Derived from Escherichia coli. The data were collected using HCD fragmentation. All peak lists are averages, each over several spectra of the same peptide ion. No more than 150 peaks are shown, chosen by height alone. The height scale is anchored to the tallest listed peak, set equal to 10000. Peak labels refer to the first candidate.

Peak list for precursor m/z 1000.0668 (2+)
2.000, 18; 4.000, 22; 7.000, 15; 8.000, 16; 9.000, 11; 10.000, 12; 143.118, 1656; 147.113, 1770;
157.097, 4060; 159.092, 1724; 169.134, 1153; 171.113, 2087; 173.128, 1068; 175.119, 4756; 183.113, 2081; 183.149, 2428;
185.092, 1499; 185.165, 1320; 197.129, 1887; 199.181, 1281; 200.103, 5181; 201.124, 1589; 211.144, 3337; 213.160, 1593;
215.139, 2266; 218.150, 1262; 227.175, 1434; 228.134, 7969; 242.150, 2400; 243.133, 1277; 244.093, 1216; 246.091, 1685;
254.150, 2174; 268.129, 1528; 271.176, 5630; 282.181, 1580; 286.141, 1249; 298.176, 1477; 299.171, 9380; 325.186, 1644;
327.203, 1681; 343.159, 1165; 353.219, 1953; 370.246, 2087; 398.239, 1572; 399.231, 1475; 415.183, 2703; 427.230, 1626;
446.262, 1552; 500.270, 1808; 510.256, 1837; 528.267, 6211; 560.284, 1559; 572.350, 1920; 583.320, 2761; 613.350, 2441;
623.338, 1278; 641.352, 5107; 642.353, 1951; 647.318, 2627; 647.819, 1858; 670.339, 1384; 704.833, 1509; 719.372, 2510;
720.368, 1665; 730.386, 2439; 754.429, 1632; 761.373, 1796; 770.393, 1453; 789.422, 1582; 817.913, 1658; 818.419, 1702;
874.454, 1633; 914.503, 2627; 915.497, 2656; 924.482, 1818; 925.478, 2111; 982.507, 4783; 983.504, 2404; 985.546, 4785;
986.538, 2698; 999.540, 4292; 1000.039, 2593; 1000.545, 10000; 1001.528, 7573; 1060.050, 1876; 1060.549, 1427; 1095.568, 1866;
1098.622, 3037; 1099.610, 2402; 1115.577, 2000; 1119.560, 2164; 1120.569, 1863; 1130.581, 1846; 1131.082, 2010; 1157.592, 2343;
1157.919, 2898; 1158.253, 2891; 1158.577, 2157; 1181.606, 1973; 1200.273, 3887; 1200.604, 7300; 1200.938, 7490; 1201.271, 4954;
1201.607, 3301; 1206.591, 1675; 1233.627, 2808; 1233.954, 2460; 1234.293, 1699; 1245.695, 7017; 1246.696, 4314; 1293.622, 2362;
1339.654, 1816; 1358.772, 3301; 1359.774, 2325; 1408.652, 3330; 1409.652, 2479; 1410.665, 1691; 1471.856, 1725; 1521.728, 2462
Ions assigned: 147.113 is y1; 218.150 is y2; 446.262 is y4; 583.320 is y5; 730.386 is y6; 914.503 is y8; 985.546 is y9; 1098.622 is y10; 1245.695 is y11; 1358.772 is y12; 1471.856 is y13; 211.144 is b2; 298.176 is b3; 528.267 is b5; 641.352 is b6; 754.429 is b7; 201.124 is y2-NH3; 510.256 is b5-H2O; 183.149 is a2; 500.270 is a5; 613.350 is a6; 268.129 is internal PST-H2O; 286.141 is internal PST; 415.183 is internal PSTE; 642.353 is b6 isotope; 915.497 is y8 isotope; 986.538 is y9 isotope; 1099.610 is y10 isotope; 1246.696 is y11 isotope; 1359.774 is y12 isotope
Hits:
1) LPSTELIFIAALFHDIAK (confidence 99%)
PTMs: none
Elemental formula: C96H151N21O25
Theoretical neutral mass: 1998.1190 Da
From protein: Bifunctional uridylyltransferase/uridylyl-removing enzyme (glnD, P27249)
Position in protein: 501-518